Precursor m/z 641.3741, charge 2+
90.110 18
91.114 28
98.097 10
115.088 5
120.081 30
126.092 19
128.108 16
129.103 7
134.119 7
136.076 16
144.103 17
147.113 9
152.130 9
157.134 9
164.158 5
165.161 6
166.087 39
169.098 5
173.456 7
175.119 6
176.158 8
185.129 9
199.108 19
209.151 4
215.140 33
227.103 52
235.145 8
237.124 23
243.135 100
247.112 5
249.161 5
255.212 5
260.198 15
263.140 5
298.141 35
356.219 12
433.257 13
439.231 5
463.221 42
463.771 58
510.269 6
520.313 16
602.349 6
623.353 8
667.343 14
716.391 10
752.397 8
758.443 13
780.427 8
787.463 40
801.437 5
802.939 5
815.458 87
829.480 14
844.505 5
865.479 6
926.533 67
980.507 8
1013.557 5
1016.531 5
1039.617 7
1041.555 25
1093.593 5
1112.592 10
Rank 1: LELPAGVNIDIK
Reliability: 0.99
Other contenders: n/a
Monoisotopic mass: 1280.7340 Da; Explained intensity: 33%; Cleavages seen: 7 of 11; Neutral mass: 1280.734 Da; Stretches of unproven order: L1-E2, G6-V7, N8-D10
Assignments: 147.113 y1, 260.198 y2, 602.349 y5, 758.443 y7, 829.480 y8, 926.533 y9, 463.771 y9++, 1039.617 y10, 520.313 y10++, 243.135 b2, 356.219 b3, 129.103 y1-H2O, 215.140 a2, 439.231 internal PAGVN

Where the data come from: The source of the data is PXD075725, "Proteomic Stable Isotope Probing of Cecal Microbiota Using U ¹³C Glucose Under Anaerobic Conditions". Proteolysis: trypsin. Acquisition details: instrument Orbitrap Fusion Lumos, fragmentation HCD.